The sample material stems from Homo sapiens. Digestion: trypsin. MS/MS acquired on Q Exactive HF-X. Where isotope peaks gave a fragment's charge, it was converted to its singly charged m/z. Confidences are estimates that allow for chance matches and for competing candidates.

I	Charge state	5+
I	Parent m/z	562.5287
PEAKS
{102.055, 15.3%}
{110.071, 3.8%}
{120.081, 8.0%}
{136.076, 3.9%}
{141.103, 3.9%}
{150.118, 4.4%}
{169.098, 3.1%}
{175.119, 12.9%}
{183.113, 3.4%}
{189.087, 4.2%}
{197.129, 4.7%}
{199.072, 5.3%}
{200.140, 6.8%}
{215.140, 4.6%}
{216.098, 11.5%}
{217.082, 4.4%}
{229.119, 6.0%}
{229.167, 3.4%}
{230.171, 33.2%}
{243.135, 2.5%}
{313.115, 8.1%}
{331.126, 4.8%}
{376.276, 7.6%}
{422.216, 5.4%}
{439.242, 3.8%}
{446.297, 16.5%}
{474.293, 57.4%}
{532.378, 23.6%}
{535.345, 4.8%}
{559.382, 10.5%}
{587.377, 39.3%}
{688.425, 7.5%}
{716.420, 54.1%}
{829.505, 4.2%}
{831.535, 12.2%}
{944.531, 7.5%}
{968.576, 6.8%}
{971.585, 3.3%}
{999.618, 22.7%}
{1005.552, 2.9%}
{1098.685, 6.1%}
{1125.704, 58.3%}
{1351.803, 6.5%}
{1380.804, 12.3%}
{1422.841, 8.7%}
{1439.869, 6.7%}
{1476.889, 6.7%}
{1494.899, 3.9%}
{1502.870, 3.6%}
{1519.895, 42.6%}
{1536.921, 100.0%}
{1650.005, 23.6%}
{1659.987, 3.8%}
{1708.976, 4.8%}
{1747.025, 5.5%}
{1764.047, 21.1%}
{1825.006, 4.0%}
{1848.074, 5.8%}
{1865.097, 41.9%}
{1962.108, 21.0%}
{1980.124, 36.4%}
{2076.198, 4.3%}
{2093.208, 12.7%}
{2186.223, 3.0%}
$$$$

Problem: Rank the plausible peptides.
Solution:
* [TMT6plex]-PFLELDTNLPANRVPAGLEK[TMT6plex]R - 99%

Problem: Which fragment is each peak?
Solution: 102.06 -> imm(E) | 120.08 -> imm(F) | 141.10 -> int(PA-CO) | 169.10 -> int(PA) | 175.12 -> y1 | 189.09 -> int(DT-CO) | 197.13 -> int(VP) | 199.07 -> int(DT-H2O) | 215.14 -> int(LE-CO) | 216.10 -> int(TN) | 217.08 -> int(DT) | 229.12 -> int(LD) | 230.17 -> tag ion | 243.14 -> int(LE) | 313.12 -> int(DTN-H2O) | 331.13 -> int(DTN) | 439.24 -> int(PANR) | 446.30 -> a2 | 474.29 -> b2 | 532.38 -> y2 | 559.38 -> a3 | 587.38 -> b3 | 688.43 -> a4 | 716.42 -> b4 | 829.51 -> b5 | 831.54 -> y5 | 944.53 -> b6 | 999.62 -> y7 | 1098.69 -> y8 | 1351.80 -> y10-NH3 | 1422.84 -> y11-NH3 | 1439.87 -> y11 | 1519.90 -> y12-NH3 | 1536.92 -> y12 | 1650.01 -> y13 | 1747.03 -> y14-NH3 | 1764.05 -> y14 | 1848.07 -> y15-NH3 | 1865.10 -> y15 | 1962.11 -> y16-H2O | 1980.12 -> y16 | 2076.20 -> y17-NH3 | 2093.21 -> y17

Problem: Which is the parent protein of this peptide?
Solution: D-dopachrome decarboxylase (DDT, P30046), residues 2 to 22; number of other genes with the same peptide: 1.

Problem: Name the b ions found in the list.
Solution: b2, b3, b4, b5 and b6.

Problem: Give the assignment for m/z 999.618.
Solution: m/z 999.618, ion y7, the last 7 residues (PAGLEKR), charge 1+.

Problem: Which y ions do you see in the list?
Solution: y1, y2, y5, y7, y8, y11, y12, y13, y14, y15, y16 and y17.